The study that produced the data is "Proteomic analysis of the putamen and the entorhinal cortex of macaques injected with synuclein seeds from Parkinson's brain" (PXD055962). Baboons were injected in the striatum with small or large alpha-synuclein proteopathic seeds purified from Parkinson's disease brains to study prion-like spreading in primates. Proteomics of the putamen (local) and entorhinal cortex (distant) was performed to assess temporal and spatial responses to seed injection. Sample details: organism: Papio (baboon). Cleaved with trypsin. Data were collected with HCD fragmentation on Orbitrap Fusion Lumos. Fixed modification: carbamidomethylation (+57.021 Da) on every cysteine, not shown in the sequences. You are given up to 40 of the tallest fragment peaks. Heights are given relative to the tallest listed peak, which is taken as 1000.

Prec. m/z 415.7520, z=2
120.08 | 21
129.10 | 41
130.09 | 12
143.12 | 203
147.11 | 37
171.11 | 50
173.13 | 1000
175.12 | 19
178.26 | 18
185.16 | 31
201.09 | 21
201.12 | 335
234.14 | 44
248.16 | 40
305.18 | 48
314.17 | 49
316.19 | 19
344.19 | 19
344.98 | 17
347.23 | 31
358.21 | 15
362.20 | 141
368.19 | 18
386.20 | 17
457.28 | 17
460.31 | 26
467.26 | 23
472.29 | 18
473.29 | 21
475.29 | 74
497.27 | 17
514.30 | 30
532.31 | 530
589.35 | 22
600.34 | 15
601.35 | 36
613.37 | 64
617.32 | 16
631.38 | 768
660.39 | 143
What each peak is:
mz,ion
147.11,y1 +K
234.14,y2 +S
347.23,y3 +L
460.31,y4 +I
589.35,y5 +E
660.39,y6 +A
171.11,b2 +AV
129.10,y1-H2O
130.09,y1-NH3
143.12,a2
Assignment: AVAEILSK
Posterior probability: 0.90
Formula: C37H67N9O12
Calculated mass: 829.4909 Da
Intensity explained: 15%
Protein: SH3 domain containing GRB2 like 3, endophilin A3 (SH3GL3, A0A2I3M6Q8)
Protein positions: 53-60
Neutral mass: 829.489 Da
Order not fixed by the main ion series: A1-V2
Probably mixed in: SLVGLGGTK [z=2] - b2 201.12, y2 248.16, y3 305.18, y4 362.20, y5 475.29, y6 532.31, y7 631.38